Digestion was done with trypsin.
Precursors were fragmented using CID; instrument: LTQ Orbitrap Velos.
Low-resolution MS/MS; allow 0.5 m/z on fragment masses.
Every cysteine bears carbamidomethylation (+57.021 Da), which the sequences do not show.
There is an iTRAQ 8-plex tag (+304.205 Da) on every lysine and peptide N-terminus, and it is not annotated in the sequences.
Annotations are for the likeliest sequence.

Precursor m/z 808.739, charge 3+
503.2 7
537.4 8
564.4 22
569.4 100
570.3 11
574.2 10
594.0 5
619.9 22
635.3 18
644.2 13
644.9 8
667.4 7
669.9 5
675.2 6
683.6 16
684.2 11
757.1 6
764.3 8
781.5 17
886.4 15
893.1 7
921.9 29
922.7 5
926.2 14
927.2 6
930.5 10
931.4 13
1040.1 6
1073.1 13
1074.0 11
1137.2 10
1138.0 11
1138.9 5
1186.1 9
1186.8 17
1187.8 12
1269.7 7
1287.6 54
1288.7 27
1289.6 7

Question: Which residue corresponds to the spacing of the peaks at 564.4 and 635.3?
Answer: It works out to 70.9, which fits alanine (A) (residue mass 71.0).

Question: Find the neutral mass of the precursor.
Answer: 2423.195 Da [(m/z − 1.00728) × 3].

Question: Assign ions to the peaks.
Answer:
y2 564.4
y3 635.3
y4 764.3
y7^2 569.4
y8^2 619.9
b6^2 537.4
b7^2 594.0
b8 1287.6
b8^2 644.2
b13^2 931.4
y9-18^2 667.4
b8-18 1269.7
b12-18^2 886.4
b13-18^2 921.9
b8+i 1288.7

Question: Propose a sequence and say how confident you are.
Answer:
1. AEEYEFLTPM(+15.99)EEAP(+15.99)K (probable)
2. AEEYEFLTP(+15.99)MEEAP(+15.99)K (unlikely)
The site of the modification is ambiguous.

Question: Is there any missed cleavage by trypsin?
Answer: Count: 0.

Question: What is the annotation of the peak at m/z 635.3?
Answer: The ion at m/z 635.3 is y3, corresponding to the last 3 residues (APK), charge 1+.